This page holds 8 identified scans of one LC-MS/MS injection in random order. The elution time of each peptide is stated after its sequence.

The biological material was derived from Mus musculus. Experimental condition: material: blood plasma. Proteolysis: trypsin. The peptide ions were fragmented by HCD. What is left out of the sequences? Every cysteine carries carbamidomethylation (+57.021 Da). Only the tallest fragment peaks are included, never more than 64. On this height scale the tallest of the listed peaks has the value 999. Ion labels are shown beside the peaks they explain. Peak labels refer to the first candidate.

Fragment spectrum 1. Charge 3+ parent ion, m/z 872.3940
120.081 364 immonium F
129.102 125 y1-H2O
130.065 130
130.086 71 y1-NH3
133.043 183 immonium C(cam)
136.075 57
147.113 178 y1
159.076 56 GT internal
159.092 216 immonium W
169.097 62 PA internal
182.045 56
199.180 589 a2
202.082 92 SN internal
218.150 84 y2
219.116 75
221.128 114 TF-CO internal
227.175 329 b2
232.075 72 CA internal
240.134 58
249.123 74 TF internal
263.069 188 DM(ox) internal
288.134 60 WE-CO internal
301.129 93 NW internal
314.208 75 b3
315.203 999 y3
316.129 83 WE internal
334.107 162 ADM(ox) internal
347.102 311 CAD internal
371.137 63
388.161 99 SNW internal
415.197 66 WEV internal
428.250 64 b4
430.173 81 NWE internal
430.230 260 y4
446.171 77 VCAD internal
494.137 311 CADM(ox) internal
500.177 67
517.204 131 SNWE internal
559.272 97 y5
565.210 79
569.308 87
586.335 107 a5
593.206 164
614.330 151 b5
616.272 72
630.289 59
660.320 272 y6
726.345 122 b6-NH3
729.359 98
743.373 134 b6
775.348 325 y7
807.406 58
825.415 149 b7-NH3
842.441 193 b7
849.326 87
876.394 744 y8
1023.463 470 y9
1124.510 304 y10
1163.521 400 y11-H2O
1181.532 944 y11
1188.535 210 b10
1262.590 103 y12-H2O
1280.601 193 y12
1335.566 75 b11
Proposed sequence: LLSNWEVCADM(ox)VGTFTDTEDPAK 99%
Eluted at 51.9 min

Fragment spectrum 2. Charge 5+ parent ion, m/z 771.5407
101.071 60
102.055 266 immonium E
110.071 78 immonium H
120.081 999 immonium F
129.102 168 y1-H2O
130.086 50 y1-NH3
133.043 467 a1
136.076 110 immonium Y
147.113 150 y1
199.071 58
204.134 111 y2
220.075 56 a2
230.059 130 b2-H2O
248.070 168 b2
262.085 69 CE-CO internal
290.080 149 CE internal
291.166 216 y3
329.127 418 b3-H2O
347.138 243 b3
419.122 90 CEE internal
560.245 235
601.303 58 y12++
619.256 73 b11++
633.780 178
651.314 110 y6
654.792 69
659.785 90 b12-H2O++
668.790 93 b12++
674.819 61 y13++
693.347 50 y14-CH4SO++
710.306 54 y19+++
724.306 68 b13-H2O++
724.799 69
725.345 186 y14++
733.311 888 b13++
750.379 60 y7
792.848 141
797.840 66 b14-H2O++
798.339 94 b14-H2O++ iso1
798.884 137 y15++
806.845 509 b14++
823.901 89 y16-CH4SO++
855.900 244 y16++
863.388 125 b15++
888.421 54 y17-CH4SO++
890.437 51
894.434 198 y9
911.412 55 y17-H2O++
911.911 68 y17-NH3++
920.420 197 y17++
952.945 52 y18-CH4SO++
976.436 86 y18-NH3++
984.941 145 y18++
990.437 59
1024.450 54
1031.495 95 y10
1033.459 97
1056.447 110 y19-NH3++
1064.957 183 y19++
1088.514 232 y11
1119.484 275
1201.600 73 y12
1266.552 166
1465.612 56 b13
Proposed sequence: CSVPPYHHGDSVEFICEENFTM(ox)IGHGSVSCISGK 99%
Eluted at 39.2 min

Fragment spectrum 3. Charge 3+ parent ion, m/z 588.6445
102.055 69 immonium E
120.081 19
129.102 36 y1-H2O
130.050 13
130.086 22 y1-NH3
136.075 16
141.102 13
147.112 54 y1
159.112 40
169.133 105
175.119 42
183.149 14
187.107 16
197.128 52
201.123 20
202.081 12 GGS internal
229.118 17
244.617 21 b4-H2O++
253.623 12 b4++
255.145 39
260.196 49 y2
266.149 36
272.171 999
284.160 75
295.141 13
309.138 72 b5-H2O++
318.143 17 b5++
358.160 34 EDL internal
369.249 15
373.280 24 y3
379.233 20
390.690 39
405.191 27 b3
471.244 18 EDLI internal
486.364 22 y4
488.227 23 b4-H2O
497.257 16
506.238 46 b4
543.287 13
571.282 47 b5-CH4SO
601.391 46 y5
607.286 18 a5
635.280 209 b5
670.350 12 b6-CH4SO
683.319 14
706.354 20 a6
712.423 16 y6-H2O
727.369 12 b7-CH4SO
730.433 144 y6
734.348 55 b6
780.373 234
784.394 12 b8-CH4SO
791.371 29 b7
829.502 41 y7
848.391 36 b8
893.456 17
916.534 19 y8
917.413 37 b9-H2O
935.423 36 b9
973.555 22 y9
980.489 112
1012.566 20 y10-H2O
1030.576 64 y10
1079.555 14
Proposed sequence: RTM(ox)TEVGGSVEDLILK 99%
Eluted at 38.5 min

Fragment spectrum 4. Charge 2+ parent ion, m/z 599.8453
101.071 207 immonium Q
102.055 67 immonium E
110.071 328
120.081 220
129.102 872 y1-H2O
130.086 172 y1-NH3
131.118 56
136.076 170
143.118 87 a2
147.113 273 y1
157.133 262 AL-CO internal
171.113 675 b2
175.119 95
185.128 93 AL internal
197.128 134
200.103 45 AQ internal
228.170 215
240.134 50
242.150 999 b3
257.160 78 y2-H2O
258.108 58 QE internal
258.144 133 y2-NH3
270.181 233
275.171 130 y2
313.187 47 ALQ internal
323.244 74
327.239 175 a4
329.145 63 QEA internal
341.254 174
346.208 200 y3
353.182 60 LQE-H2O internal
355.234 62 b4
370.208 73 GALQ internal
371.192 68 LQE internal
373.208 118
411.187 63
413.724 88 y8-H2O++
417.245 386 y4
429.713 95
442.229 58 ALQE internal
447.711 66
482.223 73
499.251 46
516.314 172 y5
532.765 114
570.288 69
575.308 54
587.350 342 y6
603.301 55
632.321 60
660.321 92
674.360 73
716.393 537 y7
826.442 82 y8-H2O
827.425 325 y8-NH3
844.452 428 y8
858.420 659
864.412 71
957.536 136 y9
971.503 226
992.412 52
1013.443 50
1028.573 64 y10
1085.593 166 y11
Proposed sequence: LGALQEAVAAQK 99%
Eluted at 25.3 min

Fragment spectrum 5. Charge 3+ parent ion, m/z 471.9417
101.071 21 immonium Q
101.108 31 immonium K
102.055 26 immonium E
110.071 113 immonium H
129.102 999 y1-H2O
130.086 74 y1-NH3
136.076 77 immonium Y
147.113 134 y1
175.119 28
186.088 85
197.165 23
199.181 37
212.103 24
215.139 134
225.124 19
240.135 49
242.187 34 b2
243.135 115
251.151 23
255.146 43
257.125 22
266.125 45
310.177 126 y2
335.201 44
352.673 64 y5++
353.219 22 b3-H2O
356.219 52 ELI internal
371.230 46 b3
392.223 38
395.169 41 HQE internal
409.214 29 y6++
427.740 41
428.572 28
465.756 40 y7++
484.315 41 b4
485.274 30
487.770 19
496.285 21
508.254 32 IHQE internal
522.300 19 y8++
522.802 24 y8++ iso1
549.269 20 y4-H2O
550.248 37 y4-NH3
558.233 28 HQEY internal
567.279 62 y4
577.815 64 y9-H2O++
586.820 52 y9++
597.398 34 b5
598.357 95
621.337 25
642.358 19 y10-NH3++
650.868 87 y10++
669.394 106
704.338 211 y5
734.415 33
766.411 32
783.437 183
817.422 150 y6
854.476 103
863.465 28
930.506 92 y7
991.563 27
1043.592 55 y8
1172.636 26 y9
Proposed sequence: IKELIIHQEYK 99%
Eluted at 17.8 min

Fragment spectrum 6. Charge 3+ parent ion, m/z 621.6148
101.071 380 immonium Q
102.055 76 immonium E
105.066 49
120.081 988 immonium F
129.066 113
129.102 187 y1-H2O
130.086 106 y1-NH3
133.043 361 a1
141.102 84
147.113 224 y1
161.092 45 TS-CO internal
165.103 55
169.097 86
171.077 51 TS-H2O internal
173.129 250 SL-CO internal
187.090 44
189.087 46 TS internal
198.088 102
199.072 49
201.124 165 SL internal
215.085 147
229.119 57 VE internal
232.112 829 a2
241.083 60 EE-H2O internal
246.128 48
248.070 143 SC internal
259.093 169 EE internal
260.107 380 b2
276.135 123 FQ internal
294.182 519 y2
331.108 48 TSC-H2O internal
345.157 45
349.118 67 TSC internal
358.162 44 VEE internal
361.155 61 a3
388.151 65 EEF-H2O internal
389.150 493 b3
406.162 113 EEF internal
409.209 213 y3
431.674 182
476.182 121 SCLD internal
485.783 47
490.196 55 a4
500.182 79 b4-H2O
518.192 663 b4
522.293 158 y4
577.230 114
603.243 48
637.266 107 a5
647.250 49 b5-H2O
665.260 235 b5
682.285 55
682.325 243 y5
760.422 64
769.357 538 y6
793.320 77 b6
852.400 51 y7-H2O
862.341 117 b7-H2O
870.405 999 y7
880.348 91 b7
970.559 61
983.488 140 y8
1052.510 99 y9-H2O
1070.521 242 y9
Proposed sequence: CVEEFQSLTSCLDFK 99%
Eluted at 53.0 min

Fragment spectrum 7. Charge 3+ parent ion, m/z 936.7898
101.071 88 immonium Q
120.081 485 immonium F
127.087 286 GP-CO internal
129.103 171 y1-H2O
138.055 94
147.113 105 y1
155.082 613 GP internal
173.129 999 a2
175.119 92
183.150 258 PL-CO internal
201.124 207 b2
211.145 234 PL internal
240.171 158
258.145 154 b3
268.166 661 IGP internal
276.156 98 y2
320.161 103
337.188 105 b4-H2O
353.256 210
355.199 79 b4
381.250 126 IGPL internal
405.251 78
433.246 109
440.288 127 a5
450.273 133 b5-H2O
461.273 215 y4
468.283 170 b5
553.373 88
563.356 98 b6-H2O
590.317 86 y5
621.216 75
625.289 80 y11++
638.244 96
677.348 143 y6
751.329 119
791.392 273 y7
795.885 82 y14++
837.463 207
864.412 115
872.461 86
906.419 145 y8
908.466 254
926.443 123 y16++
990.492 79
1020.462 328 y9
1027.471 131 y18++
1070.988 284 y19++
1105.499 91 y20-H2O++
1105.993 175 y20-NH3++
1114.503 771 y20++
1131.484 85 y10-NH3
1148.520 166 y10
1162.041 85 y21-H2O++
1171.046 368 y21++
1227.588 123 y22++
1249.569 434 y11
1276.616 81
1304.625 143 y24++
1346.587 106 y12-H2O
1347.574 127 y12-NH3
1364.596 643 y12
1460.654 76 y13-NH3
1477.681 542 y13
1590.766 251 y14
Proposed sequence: SIGPLLSSSDNFLLDTQNDNSEGKEK 99%
Eluted at 50.4 min

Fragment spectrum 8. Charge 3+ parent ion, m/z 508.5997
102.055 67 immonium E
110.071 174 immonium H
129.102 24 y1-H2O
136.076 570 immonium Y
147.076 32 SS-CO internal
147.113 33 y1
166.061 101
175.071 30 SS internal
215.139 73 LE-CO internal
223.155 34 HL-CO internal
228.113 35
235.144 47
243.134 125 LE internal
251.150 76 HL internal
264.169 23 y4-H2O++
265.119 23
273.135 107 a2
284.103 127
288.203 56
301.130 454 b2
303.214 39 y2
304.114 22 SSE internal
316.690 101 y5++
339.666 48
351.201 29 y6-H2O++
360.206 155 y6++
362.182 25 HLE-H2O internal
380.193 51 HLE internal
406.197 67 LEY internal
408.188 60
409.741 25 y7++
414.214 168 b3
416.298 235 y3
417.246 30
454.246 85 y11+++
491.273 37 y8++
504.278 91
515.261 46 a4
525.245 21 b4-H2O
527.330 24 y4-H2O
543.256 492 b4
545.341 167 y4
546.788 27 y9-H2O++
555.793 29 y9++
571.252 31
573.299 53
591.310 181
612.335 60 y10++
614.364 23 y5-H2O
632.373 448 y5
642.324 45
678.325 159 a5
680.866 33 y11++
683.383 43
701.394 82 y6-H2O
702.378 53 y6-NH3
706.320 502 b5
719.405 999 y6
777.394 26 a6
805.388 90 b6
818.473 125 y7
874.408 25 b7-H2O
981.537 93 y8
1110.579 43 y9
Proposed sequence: YHLEYVSSELRK 99%
Eluted at 21.8 min